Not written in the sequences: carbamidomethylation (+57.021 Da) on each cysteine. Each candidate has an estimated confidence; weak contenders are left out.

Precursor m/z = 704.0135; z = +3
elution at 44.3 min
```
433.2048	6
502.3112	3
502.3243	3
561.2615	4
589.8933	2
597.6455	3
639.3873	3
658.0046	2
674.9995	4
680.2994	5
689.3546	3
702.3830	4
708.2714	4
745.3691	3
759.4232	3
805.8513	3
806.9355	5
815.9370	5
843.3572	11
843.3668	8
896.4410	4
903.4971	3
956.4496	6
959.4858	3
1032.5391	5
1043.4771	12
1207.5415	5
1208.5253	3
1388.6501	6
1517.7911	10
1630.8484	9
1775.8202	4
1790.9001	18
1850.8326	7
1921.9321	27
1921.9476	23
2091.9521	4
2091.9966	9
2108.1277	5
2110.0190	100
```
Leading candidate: STMCLDKIEETYHIELK
Estimated confidence: 99%
Modifications: only the fixed ones | Explained intensity: 58% | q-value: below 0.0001 | Neutral mass: 2109.019 Da
Ions assigned:
y4 502.3243
y5 +H 639.3873
y7 +TY 903.4971
y8 +E 1032.5391
y12 1517.7911
y13 2+ +L 815.9370
y14 +C 1790.9001
y15 +M 1921.9321
y16 3+ +T 674.9995
b6 708.2714
b10 1207.5415
b15 1850.8326
y13-H2O 2+ 806.9355
precursor 2110.0190

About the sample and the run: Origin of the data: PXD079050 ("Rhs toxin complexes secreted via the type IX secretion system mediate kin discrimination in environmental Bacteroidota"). This sample is of Chryseobacterium nematophagum origin. The sample: material: culture supernatant (secreted proteins); genotype: wild type; time: overnight culture; extract: TCA precipitation. Proteolysis was carried out with trypsin. The peptides were measured on timsTOF HT.